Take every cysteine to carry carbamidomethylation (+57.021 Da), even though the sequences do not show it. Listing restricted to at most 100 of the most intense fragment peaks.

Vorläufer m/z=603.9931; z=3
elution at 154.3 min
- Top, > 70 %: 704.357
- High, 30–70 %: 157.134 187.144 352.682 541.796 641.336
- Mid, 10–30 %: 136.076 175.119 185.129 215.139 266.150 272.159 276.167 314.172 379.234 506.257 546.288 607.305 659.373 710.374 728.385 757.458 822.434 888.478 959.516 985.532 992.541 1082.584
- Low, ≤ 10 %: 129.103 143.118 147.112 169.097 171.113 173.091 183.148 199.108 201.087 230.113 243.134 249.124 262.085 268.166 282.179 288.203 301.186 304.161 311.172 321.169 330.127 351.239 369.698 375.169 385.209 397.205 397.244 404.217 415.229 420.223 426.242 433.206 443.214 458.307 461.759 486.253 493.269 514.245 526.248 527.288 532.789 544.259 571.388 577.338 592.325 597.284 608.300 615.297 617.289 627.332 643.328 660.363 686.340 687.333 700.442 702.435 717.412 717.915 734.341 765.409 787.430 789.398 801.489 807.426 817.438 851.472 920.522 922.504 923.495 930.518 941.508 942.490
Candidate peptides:
- AIEAELTPPALPTTETR | almost certain
Modifications: none
Monoisotopic mass: 1808.9520 Da
Error: +3.0 ppm
Matched intensity: 55%
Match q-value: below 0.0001
Residues whose order the peaks leave open: A1-I2, E5-L6, T14-E15
Assigned peaks: 157.134: a2, 169.097: internal-PA, 171.113: internal-TP-CO, 173.091: internal-EA-CO, 175.119: y1, 185.129: b2, 187.144: internal-LT-CO, 199.108: internal-TP, 201.087: internal-EA, 215.139: internal-LT, 243.134: internal-IE, 266.150: internal-PPA, 276.167: y2, 282.179: internal-PAL, 314.172: b3, 330.127: internal-EAE, 352.682: y6++, 379.234: internal-PPAL, 385.209: b4, 443.214: internal-IEAE, 493.269: y9++, 506.257: y4, 532.789: y10-H2O++, 541.796: y10++, 577.338: internal-PPALPT, 592.325: y11++, 607.305: y5, 627.332: b6, 686.340: y6-H2O, 687.333: y6-NH3, 704.357: y6, 710.374: b7-H2O, 728.385: b7, 807.426: b8-H2O, 817.438: y7, 888.478: y8, 985.532: y9, 1082.584: y10

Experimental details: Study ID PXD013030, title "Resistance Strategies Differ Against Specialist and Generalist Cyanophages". Experimental condition: organism: Synechococcus; treatment: cyanophage infection. The digest was prepared with trypsin. Spectra were acquired by HCD fragmentation; the instrument was Q Exactive.